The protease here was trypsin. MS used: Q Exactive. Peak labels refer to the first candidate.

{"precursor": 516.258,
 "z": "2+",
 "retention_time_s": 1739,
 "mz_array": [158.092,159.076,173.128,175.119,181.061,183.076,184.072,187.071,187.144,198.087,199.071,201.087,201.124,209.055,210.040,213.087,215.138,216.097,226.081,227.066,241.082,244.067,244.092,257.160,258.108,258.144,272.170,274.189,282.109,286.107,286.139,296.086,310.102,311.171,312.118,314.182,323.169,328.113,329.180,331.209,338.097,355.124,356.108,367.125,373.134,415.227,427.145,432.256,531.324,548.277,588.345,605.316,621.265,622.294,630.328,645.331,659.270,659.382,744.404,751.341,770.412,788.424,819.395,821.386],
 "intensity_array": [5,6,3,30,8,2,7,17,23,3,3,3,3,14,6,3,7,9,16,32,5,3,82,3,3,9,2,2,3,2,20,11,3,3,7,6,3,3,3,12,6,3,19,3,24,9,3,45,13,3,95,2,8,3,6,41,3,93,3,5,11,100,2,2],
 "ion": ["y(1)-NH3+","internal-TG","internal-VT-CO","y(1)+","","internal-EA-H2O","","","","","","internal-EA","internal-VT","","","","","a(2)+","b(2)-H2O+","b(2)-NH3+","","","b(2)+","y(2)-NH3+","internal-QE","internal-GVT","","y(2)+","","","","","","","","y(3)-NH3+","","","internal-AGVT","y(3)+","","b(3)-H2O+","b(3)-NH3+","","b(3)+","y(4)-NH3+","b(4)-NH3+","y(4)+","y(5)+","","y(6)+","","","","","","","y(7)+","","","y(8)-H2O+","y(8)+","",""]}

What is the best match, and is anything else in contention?
DQEAGVTGVR (99%)

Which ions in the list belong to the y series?
y1, y2, y3, y4, y5, y6, y7 and y8.

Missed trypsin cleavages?
No missed sites.

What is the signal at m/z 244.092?
You are looking at b(2)+ at m/z 244.092, which corresponds to the first 2 residues (DQ), charge 1+.

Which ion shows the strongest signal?
The peak at m/z 788.424 is the ion y(8)+, which here means the last 8 residues (EAGVTGVR), charge 1+.